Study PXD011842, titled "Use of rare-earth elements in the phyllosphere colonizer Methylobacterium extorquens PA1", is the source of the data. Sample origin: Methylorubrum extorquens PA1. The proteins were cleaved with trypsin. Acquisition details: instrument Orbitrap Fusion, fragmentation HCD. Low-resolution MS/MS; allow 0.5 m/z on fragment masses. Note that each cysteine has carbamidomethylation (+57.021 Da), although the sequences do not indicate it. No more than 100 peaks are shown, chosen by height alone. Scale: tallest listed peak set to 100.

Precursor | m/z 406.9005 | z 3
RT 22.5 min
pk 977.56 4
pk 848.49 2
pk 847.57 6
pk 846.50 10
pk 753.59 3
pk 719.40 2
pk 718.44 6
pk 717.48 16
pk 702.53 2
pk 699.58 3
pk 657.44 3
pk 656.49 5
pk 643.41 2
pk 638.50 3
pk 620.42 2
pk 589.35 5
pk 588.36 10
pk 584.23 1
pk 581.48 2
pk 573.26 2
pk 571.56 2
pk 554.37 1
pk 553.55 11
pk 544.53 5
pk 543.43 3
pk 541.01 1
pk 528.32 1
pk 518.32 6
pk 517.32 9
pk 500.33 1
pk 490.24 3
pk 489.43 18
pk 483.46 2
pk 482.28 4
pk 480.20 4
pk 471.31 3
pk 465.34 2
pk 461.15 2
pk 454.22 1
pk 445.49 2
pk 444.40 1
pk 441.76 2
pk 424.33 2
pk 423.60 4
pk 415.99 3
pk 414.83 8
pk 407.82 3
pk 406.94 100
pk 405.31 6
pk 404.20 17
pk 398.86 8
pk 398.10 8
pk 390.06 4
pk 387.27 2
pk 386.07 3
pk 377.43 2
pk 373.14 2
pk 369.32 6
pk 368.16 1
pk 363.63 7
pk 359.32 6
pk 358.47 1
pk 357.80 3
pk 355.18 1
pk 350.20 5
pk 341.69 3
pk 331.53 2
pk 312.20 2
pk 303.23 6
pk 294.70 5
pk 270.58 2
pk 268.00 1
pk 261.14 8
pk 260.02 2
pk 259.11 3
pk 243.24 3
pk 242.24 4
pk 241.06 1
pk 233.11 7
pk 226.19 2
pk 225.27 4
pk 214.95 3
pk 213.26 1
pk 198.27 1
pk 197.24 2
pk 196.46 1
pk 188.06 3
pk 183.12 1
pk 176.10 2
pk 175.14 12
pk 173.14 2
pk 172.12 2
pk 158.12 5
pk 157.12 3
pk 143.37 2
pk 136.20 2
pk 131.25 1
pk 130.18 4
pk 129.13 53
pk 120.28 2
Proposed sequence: LKMEEALTKR [99%]
Modifications: none
Error: -0.4 ppm
Matched intensity: 34%
Backbone bonds with an ion: 9 of 9
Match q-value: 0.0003
Order taken from the database: none
Labelled peaks: 489.43: y_8^2, 404.20: y_3, 717.48: y_6, 175.14: y_1, 553.55: y_9^2, 846.50: y_7, 588.36: y_5, 517.32: y_4, 414.83: y_7-18^2, 718.44: y_6 13C, 369.32: y_9^3, 359.32: y_6^2, 847.57: y_7 13C, 405.31: y_3 13C, 303.23: y_2, 350.20: y_6-18^2, 158.12: y_1-17, 544.53: y_9-18^2, 589.35: y_5 13C, 294.70: y_5^2, 977.56: y_8, 242.24: b_2, 157.12: y_1-18, 373.14: b_3, 500.33: y_4-17